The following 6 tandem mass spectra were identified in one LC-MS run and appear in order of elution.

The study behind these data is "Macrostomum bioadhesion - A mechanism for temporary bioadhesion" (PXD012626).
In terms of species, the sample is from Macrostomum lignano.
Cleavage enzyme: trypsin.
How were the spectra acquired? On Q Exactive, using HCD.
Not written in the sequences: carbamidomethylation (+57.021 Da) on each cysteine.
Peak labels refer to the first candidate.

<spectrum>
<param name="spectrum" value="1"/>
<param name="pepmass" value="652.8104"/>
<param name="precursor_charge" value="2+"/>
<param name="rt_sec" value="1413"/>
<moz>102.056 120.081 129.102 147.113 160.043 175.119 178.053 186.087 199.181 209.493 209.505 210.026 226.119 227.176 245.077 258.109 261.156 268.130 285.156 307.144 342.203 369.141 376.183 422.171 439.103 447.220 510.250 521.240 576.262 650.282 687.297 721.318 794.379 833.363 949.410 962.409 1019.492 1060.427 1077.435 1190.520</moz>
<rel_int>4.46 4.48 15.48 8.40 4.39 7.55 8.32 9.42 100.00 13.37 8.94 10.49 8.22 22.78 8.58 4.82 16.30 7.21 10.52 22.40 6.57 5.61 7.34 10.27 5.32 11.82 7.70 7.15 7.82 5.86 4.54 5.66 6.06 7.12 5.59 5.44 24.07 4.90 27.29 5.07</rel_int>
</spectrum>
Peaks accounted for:
ion	m/z
y1 +K	147.11
y2 +C	307.14
y3 +D	422.17
y4 +V	521.24
y5 +E	650.28
y6 +A	721.32
y8 +NN	949.41
b2 +LI	227.18
y1-H2O	129.10
a2	199.18
int(NA)	186.09
imm. E	102.06
Assignment: LIENNAEVDCK (99%)
Likely co-fragmented peptide: LLDEEQEADNK (2+, m/z 652.30): y2 261.16, b3 342.20, y3 376.18, y4 447.22, y5 576.26, y7 833.36, y8 962.41, y9 1077.44, y10 1190.52

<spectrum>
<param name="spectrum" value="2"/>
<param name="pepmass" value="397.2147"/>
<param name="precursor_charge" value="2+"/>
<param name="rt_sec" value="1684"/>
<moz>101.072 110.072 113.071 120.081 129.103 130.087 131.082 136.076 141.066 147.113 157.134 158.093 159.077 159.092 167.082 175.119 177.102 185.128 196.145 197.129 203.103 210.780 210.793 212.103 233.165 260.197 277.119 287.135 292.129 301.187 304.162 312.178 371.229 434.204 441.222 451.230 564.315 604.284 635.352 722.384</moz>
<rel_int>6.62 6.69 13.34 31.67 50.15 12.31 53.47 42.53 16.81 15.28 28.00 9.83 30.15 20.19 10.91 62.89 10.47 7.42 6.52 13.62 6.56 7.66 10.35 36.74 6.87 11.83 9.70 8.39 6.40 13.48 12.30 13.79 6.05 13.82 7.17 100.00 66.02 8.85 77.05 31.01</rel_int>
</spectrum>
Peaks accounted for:
ion	m/z
y1 +R	175.12
y2 +E	304.16
y3 +F	451.23
y4 +I	564.32
y5 +A	635.35
y6 +S	722.38
b2 +AS	159.08
y1-NH3	158.09
y2-NH3	287.14
y3-NH3	434.20
b2-H2O	141.07
b3-H2O	212.10
a2	131.08
int(AI-CO)	157.13
int(AI)	185.13
int(FE)	277.12
imm. F	120.08
Assignment: ASAIFER (99%)

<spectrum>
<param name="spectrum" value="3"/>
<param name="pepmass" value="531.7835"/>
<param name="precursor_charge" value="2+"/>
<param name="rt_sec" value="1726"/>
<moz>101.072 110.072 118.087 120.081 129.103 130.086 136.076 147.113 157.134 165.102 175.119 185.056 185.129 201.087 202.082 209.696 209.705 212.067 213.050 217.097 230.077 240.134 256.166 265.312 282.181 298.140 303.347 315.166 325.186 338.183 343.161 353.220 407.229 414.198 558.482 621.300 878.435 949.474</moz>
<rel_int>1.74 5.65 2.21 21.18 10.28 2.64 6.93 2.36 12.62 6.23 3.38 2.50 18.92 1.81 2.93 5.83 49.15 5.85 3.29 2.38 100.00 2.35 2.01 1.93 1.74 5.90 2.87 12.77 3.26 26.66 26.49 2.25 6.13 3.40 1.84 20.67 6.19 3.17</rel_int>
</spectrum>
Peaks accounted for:
ion	m/z
y1 +R	175.12
y2 +Y	338.18
y5 +PAD	621.30
y8 +ASV	878.44
y9 +A	949.47
b2 +LA	185.13
b3 +A	256.17
b4-H2O	325.19
a2	157.13
imm. Y	136.08
Assignment: LAASVPADYR (99%)

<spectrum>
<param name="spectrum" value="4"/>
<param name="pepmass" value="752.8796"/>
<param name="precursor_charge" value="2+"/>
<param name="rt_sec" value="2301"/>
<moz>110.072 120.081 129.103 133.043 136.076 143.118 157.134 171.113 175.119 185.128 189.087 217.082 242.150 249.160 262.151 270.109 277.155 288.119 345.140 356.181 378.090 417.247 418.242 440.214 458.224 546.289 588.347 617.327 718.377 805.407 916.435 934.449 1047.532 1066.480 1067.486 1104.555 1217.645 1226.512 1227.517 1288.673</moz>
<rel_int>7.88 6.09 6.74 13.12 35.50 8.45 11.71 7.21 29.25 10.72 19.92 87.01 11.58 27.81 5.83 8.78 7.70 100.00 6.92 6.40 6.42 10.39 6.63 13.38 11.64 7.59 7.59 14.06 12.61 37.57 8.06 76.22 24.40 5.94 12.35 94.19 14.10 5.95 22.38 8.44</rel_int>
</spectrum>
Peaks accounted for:
ion	m/z
y1 +R	175.12
y3 +LE	417.25
y4 +E	546.29
y5 +A	617.33
y6 +T	718.38
y7 +S	805.41
y8 +E	934.45
y9 +I	1047.53
y10 +G	1104.56
y11 +L	1217.65
y12 +A	1288.67
b2 +SE	217.08
b3 +A	288.12
b5 +LG	458.22
y8-H2O	916.44
b3-H2O	270.11
b5-H2O	440.21
a2	189.09
int(LG-CO)	143.12
int(AL-CO)	157.13
int(LG)	171.11
int(AL)	185.13
int(ALG)	242.15
Assignment: SEALGIESTAELER (99%)

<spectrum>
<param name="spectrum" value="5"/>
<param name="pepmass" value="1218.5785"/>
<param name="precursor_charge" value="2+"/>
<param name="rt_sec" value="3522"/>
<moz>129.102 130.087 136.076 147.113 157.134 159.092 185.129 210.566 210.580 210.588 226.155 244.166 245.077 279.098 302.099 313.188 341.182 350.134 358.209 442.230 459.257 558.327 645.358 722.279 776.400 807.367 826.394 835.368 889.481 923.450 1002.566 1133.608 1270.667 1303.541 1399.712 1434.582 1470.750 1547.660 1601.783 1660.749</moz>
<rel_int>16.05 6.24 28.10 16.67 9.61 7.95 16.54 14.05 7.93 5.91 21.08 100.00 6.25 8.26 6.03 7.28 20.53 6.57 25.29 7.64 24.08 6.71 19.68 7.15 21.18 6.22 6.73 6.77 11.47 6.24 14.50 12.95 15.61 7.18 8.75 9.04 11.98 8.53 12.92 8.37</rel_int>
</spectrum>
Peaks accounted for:
ion	m/z
y1 +K	147.11
y2 +P	244.17
y3 +N	358.21
y4 +T	459.26
y5 +V	558.33
y6 +S	645.36
y7 +M	776.40
y8 +I	889.48
y9 +L	1002.57
y10 +M	1133.61
y11 +H	1270.67
y12 +E	1399.71
y13 +A	1470.75
y14 +M	1601.78
b2 +IA	185.13
b7	835.37
b11	1303.54
b12 +M	1434.58
b13 +L	1547.66
b14 +I	1660.75
y1-H2O	129.10
y1-NH3	130.09
y2-H2O	226.16
y3-NH3	341.18
y4-NH3	442.23
a2	157.13
a7	807.37
int(DE)	245.08
int(YD)	279.10
int(DEG)	302.10
int(AYD)	350.13
imm. Y	136.08
imm. W	159.09
Assignment: IAYDEGWMAEHMLIMSVTNPK (99%)

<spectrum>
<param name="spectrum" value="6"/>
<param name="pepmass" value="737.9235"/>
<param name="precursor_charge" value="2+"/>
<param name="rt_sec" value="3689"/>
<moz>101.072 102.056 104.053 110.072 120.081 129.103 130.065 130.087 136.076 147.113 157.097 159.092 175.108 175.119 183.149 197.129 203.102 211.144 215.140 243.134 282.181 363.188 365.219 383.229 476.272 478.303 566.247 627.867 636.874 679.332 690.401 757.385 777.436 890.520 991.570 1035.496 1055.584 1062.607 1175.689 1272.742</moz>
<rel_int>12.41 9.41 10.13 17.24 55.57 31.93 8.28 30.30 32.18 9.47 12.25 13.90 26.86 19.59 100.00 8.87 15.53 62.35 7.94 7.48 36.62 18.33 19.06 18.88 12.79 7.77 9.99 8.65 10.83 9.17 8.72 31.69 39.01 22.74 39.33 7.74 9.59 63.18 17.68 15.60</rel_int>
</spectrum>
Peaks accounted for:
ion	m/z
y1 +K	147.11
y3 +SE	363.19
y4 +L	476.27
y6 +TL	690.40
y7 +S	777.44
y8 +I	890.52
y9 +T	991.57
y10 +A	1062.61
y11 +L	1175.69
y12 +P	1272.74
y12++	636.87
b2 +TT	203.10
y1-H2O	129.10
y1-NH3	130.09
y12-H2O++	627.87
a2	175.11
int(PLA)	282.18
int(TPLA)	383.23
imm. E	102.06
Assignment: TTPLATISTLLSEK (99%)